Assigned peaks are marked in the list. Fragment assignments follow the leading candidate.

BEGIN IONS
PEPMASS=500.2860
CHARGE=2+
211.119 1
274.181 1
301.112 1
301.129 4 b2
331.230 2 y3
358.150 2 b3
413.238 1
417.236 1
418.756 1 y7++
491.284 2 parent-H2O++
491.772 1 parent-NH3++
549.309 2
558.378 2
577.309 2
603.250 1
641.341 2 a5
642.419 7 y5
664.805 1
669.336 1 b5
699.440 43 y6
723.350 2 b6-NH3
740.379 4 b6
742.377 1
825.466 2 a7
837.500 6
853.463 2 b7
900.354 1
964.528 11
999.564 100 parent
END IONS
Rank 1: YHGPK(+86.04)ALK, 0.90
Monoisotopic mass: 998.5549 Da
Mass error: +2.5 ppm
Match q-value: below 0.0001
Protein match: Clustered mitochondria protein homolog (Cluh, Q5SW19)
Position in protein: 1139-1146
Order not fixed by the main ion series: P4-K5

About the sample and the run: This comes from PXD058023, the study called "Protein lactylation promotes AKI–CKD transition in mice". This sample is of Mus musculus origin. Sample details: material: kidney. Protein digestion was performed with trypsin. For these measurements the instrument was timsTOF Pro. Processing: isotope clusters collapsed and converted to charge 1; other peaks left as measured.